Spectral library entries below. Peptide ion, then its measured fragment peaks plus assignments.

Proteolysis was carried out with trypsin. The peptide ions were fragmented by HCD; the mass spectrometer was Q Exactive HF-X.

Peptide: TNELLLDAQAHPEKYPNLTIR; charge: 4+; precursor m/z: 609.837
110.0730	13	imm. H
113.0724	6	?
120.0826	22	?
128.1090	11	?
129.0678	9	?
129.1041	13	?
136.0775	10	imm. Y
143.1198	14	?
147.1146	13	?
157.0988	5	?
161.0767	10	?
171.1153	10	?
172.0740	8	?
173.0945	7	?
173.1309	30	?
175.1205	9	y1
189.0719	20	?
199.0739	9	b2-NH3
199.1832	33	?
201.1261	27	?
215.1423	18	?
216.1009	32	b2
227.1783	12	?
233.1678	10	?
243.1398	8	?
244.0951	6	?
251.1538	15	?
258.1464	9	?
261.1616	5	?
276.1582	12	?
285.1590	14	?
288.2069	7	y2
296.2013	7	?
300.9538	5	?
309.1841	6	?
318.1859	17	?
328.1176	11	b3-NH3
332.6657	10	?
345.1448	21	b3
350.2227	5	?
357.2227	11	y6++
364.2384	14	?
413.2078	14	?
441.2022	5	b4-NH3
458.2299	6	b4
492.2356	29	?
513.9253	33	?
523.2316	7	?
546.6356	8	y14+++
559.3274	19	?
563.2751	40	?
564.3628	7	?
578.3743	9	?
584.9806	10	y15+++
615.8535	12	y10++
616.3625	8	?
622.6757	18	y16+++
660.3778	8	?
660.7032	5	?
664.3231	100	?
672.4142	7	?
677.4453	9	?
678.3416	10	?
684.3864	9	y11++
687.3898	13	?
692.3524	7	?
701.3548	20	?
713.4421	15	y6
721.8561	17	?
749.4083	13	?
757.4344	9	?
757.8934	6	?
761.3784	6	?
770.3835	37	?
777.4144	13	?
784.4202	7	?
785.4935	6	?
788.4376	25	?
814.4404	19	?
819.4526	24	y14++
834.4316	16	?
855.9605	7	?
864.9645	25	?
876.9669	50	y15++
889.5158	5	?
901.5153	6	?
907.5300	7	?
921.4628	16	?
933.5148	43	y16++
960.5215	5	?
969.5854	7	?
990.0495	10	y17++
1033.5822	23	?
1034.5720	8	?
1050.5045	6	?
1051.5953	28	?
1151.5574	16	?
1164.6616	5	?
1230.6998	16	y10
1264.6365	8	?
How sure: 99%